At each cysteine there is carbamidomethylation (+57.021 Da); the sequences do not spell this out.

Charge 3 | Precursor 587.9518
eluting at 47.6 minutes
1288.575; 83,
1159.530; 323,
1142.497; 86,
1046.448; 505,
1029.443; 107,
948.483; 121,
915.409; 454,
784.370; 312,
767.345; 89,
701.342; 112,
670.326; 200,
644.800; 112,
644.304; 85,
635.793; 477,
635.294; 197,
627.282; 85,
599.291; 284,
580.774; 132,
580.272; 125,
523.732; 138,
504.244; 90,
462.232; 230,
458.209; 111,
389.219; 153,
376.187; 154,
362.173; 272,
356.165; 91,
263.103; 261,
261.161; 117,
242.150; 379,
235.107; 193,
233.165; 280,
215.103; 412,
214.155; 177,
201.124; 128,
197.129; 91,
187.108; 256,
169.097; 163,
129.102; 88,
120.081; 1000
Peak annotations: 462.232 -> y4, 599.291 -> y5 +H, 670.326 -> y6 +A, 784.370 -> y7 +N, 915.409 -> y8 +M, 458.209 -> y8(2+), 1046.448 -> y9 +M, 523.732 -> y9(2+), 1159.530 -> y10 +L, 580.272 -> y10(2+), 644.304 -> y11(2+) +Q, 215.103 -> b2 +VD, 362.173 -> b3 +F, 129.102 -> y1-18, 767.345 -> y7-17, 1142.497 -> y10-17, 635.294 -> y11-18(2+), 635.793 -> y11-17(2+), 187.108 -> a2, 214.155 -> internal-LQ-28, 233.165 -> internal-FL-28, 235.107 -> internal-DF-28, 242.150 -> internal-LQ, 261.161 -> internal-FL, 263.103 -> internal-DF, 376.187 -> internal-DFL, 389.219 -> internal-FLQ, 504.244 -> internal-DFLQ, 120.081 -> Imm-F, 580.774 -> y10(2+) isotope, 644.800 -> y11(2+) isotope
Best candidate: VDFLQLMMNAHNNSK
ID confidence: 99%
Calculated monoisotopic mass: 1760.8338 Da; Precursor error: -0.1 ppm; Bonds covered: 10 of 14; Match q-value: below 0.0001; Source protein: Cytochrome P450 3A41 (Cyp3a41a, Q9JMA7); Precursor neutral mass: 1760.834 Da; Residues whose order the peaks leave open: V1-D2, N12-K15

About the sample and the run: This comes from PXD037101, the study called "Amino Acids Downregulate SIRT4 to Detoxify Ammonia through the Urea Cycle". This one is from Mus musculus. Conditions of this sample: material: liver; extract: carbamyl-lysine peptide immunoenrichment. The sample was digested using trypsin. The peptide ions were fragmented by HCD; the mass spectrometer was Orbitrap Fusion Lumos.